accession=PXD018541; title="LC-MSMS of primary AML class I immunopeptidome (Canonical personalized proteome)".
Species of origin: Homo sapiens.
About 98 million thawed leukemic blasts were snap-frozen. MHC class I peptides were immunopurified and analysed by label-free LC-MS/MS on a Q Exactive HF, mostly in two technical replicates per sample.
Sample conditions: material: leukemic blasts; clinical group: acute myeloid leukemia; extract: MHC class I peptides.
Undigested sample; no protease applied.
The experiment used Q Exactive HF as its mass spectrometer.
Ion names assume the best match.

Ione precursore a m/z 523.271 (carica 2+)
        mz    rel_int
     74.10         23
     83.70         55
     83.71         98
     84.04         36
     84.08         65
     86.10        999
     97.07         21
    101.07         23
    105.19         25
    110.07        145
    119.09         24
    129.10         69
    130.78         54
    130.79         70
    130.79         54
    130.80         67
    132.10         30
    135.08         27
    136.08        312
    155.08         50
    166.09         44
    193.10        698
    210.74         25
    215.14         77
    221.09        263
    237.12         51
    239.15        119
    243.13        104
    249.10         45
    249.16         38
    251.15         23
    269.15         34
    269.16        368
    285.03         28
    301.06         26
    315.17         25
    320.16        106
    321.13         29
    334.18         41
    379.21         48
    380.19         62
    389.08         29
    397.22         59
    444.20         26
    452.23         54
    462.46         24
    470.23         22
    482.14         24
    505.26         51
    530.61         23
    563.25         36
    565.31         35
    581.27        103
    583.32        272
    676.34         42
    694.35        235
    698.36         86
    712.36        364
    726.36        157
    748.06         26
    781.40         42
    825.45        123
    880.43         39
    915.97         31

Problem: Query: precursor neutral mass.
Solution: Result 1044.527 Da; calc: (m/z − 1.00728) × 2.

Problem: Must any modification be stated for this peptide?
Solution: No reportable modification.

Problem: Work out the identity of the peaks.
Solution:
84.04,imm(E-18)
86.10,imm(L/I)
101.07,imm(Q)
110.07,imm(H)
132.10,y1
136.08,imm(Y)
193.10,a2
215.14,int(IE-28)
221.09,b2
243.13,int(IE)
251.15,y2-18
269.16,y2
315.17,int(SVQ)
334.18,b3
379.21,y3-18
380.19,y3-17
397.22,y3
452.23,int(SVQH)
565.31,y5-18
583.32,y5
694.35,y6-18
712.36,y6
825.45,y7

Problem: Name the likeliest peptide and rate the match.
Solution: GYIESVQHI
Match confidence: secure, 99%

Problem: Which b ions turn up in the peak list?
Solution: b2 and b3.